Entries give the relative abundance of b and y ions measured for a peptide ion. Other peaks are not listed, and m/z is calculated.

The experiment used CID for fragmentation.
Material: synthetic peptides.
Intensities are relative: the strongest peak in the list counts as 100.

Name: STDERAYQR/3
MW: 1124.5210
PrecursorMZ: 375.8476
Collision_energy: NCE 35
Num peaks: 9
175.12 6 y1
189.09 9 b2
303.18 2 y2
304.11 2 b3
347.19 4 y5 2+
412.18 28 b7 2+
466.24 2 y3
469.23 100 y7 2+
519.75 8 y8 2+

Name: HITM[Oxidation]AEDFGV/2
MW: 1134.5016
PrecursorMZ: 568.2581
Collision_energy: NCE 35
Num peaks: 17
175.11 12 y2
251.15 1 b2
285.64 2 b5 2+
322.18 13 y3
350.16 2 b6 2+
352.20 6 b3
407.67 6 b7 2+
437.20 32 y4
481.21 34 b8 2+
499.23 9 b4
509.72 100 b9 2+
637.28 7 y6
699.31 51 b6
784.32 3 y7
814.34 38 b7
961.41 79 b8
1018.43 28 b9

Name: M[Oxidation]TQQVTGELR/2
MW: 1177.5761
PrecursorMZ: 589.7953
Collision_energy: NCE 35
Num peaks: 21
175.12 6 y1
249.09 18 b2
288.20 27 y2
337.70 3 y6 2+
377.15 18 b3
401.72 2 y7 2+
417.25 10 y3
465.75 11 y8 2+
474.27 51 y4
505.21 24 b4
516.28 4 y9 2+
575.31 100 y5
604.28 30 b5
674.38 47 y6
705.32 21 b6
762.35 23 b7
802.44 50 y7
891.39 12 b8
930.50 31 y8
1004.47 11 b9
1031.55 12 y9

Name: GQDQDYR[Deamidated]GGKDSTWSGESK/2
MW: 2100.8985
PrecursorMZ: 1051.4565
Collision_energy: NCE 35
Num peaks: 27
420.21 1 y4
489.70 2 b9 2+
507.24 6 y5
544.20 9 b5
693.32 7 y6
707.26 17 b6
779.86 4 y14 2+
794.37 4 y7
837.37 1 y15 2+
881.40 23 y8
901.40 6 y16 2+
921.37 1 b8
934.89 1 b17 2+
958.92 3 y17 2+
978.39 2 b9
996.43 10 y9
1022.95 3 y18 2+
1106.49 2 b10
1124.52 3 y10
1181.54 8 y11
1221.51 8 b11
1238.56 100 y12
1395.65 4 y13
1409.59 2 b13
1558.71 5 y14
1682.70 1 b15
1868.77 2 b17

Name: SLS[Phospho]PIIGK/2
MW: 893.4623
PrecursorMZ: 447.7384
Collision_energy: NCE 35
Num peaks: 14
147.11 3 y1
201.12 48 b2
204.13 18 y2
264.18 1 y5 2+
317.22 18 y3
347.68 1 y6 2+
368.12 13 b3
404.22 8 y7 2+
430.30 14 y4
527.36 40 y5
578.26 9 b5
691.34 4 b6
694.35 100 y6
748.36 1 b7

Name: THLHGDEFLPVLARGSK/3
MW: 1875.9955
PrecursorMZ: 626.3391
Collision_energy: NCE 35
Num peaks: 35
239.11 19 b2
291.17 2 y3
316.20 2 y6 2+
331.16 2 b6 2+
352.20 19 b3
395.68 3 b7 2+
414.26 70 y8 2+
447.27 5 y4
469.21 36 b8 2+
470.80 7 y9 2+
489.26 8 b4
518.30 10 y5
525.75 48 b9 2+
544.33 4 y10 2+
546.28 3 b5
574.28 14 b10 2+
608.86 34 y11 2+
631.39 15 y6
661.31 4 b6
666.37 3 y12 2+
680.36 3 b12 2+
694.88 30 y13 2+
715.88 3 b13 2+
730.46 9 y7
763.41 88 y14 2+
790.35 5 b7
793.93 3 b14 2+
819.95 100 y15 2+
822.44 7 b15 2+
827.51 77 y8
865.95 3 b16 2+
937.42 23 b8
940.59 3 y9
1050.50 33 b9
1087.66 1 y10

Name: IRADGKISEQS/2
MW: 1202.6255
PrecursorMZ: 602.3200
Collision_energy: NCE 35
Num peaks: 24
234.11 6 y2
270.19 4 b2
341.23 2 b3
346.18 2 y6 2+
363.15 12 y3
377.73 2 b7 2+
421.25 2 b8 2+
432.21 5 y8 2+
450.18 5 y4
456.26 28 b4
467.73 5 y9 2+
485.77 13 b9 2+
513.28 6 b5
545.78 14 y10 2+
549.80 100 b10 2+
563.27 11 y5
641.37 20 b6
748.38 18 y7
754.46 22 b7
841.49 24 b8
863.41 3 y8
934.45 7 y9
970.53 29 b9
1098.59 2 b10

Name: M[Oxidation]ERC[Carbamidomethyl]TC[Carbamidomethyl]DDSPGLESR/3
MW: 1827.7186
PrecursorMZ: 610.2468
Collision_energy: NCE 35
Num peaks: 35
262.15 14 y2
277.09 1 b2
329.68 66 y6 2+
347.64 2 b5 2+
373.20 14 y7 2+
391.19 18 y3
427.65 9 b6 2+
430.71 2 y8 2+
433.19 3 b3
485.16 16 b7 2+
488.22 2 y9 2+
504.28 9 y4
542.68 38 b8 2+
561.30 32 y5
568.24 13 y10 2+
586.19 100 b9 2+
593.22 6 b4
634.72 6 b10 2+
658.35 100 y6
663.23 3 b11 2+
694.26 7 b5
698.78 1 y12 2+
719.77 10 b12 2+
745.38 22 y7
776.83 4 y13 2+
784.29 10 b13 2+
827.81 1 b14 2+
841.35 2 y14 2+
854.30 5 b6
860.41 11 y8
969.32 4 b7
975.44 10 y9
1084.35 5 b8
1135.47 1 y10
1171.38 23 b9

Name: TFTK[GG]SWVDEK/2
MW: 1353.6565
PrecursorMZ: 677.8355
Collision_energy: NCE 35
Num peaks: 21
249.12 13 b2
276.16 24 y2
338.67 2 y5 2+
350.17 3 b3
391.18 32 y3
433.21 1 b6 2+
482.75 1 b7 2+
490.25 28 y4
503.25 7 y7 2+
540.26 2 b8 2+
553.78 100 y8 2+
592.31 16 b4
604.78 3 b9 2+
627.31 11 y9 2+
763.36 48 y6
865.42 8 b6
964.49 26 b7
1005.50 16 y7
1079.52 51 b8
1106.55 35 y8
1208.56 9 b9

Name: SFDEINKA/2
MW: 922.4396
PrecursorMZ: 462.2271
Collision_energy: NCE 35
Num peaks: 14
218.15 5 y2
235.11 34 b2
332.19 16 y3
345.18 1 y6 2+
350.13 12 b3
417.70 33 b7 2+
418.71 4 y7 2+
445.28 22 y4
479.18 10 b4
574.32 17 y5
592.26 12 b5
689.35 100 y6
706.30 11 b6
834.40 6 b7

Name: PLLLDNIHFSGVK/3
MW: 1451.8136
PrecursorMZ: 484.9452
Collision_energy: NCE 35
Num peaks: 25
147.11 1 y1
211.14 17 b2
303.20 1 y3
324.23 7 b3
337.68 9 y6 2+
390.23 4 y4
394.23 3 y7 2+
437.31 2 b4
451.25 16 y8 2+
458.77 5 b8 2+
508.76 16 y9 2+
532.30 1 b9 2+
537.30 12 y5
552.34 7 b5
565.30 41 y10 2+
604.33 7 b11 2+
621.85 100 y11 2+
653.86 4 b12 2+
666.38 6 b6
674.36 17 y6
678.39 39 y12 2+
779.47 3 b7
787.45 2 y7
901.49 2 y8
1016.52 4 y9

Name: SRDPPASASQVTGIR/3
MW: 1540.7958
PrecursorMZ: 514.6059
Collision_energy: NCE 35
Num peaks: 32
175.12 10 y1
277.14 1 b5 2+
288.20 4 y2
312.66 3 b6 2+
337.20 3 y6 2+
345.22 38 y3
356.17 4 b7 2+
359.17 77 b3
380.72 8 y7 2+
391.69 15 b8 2+
416.24 13 y8 2+
435.21 16 b9 2+
446.27 67 y4
456.22 9 b4
459.75 4 y9 2+
495.27 2 y10 2+
499.24 60 b10 2+
543.80 1 y11 2+
545.34 35 y5
548.77 100 b11 2+
592.33 3 y12 2+
599.30 72 b12 2+
624.31 5 b6
627.81 13 b13 2+
649.84 14 y13 2+
673.40 13 y6
684.35 40 b14 2+
711.34 4 b7
760.43 14 y7
782.38 8 b8
831.47 9 y8
869.41 2 b9